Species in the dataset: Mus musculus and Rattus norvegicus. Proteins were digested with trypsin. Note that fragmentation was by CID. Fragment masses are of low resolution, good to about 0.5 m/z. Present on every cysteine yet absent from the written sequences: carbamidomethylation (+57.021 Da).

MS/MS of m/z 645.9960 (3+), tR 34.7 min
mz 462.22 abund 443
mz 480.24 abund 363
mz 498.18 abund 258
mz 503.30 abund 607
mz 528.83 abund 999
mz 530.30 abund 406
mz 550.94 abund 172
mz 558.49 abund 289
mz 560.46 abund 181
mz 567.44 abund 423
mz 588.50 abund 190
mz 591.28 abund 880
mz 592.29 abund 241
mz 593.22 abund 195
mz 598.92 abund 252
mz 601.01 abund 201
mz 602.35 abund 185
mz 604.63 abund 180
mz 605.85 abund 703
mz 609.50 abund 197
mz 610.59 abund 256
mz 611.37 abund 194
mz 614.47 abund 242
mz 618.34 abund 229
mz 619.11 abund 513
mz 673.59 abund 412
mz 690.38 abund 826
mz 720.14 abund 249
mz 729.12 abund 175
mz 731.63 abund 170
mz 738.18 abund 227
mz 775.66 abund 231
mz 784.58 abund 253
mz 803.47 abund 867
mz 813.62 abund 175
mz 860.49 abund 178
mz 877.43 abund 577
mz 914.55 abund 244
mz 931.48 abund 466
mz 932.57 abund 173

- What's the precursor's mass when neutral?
  That works out to 1934.966 Da: (m/z − 1.00728) × 3.

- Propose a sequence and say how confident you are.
  (-17.03)-QEKEELHKQLVEASER (confidence 0.99)

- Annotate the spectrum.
  591.28 is y5, 803.47 is y7, 690.38 is y6, 503.30 is b8++, 877.43 is b7, 931.48 is y8, 462.22 is y4, 567.44 is b9++, 673.59 is b11++, 530.30 is y9++, 480.24 is b4-H2O or y12+++, 498.18 is b4, 784.58 is y13++, 598.92 is y10++, 720.14 is y12++, 592.29 is y5 M+1, 738.18 is b12++, 932.57 is y8 M+1

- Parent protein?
  Serine/threonine-protein kinase MRCK beta (Cdc42bpb, Q7TT50, Mus musculus), residues 540 to 555 (other genes whose proteins hold it: 1).